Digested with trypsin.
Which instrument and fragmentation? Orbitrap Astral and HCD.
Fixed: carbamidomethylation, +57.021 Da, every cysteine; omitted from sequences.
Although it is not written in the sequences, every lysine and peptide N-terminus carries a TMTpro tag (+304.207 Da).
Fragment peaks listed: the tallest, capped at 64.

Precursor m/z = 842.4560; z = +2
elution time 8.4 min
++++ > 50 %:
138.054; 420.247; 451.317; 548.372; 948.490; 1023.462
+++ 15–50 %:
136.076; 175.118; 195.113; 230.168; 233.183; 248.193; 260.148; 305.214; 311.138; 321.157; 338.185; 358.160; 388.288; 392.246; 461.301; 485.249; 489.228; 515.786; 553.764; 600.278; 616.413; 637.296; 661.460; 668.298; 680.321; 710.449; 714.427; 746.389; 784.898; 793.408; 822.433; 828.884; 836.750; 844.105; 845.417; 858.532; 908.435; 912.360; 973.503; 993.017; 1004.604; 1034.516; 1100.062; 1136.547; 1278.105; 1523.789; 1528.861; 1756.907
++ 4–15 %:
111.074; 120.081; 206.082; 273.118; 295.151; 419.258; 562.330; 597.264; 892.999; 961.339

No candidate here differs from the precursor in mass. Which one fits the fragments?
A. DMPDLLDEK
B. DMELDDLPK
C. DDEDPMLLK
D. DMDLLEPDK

Best fit: B
Matches (b and y ions) = 2 for A, 10 for B, 2 for C and 2 for D.

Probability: 0.99
Peak labels:
  305.214 intact tag
  358.160 ELD internal
  392.246 a1
  420.247 b1
  451.317 y1
  548.372 y2
  661.460 y3
  680.321 b3
  793.408 b4
  908.435 b5
  1004.604 y6
  1023.462 b6
  1136.547 b7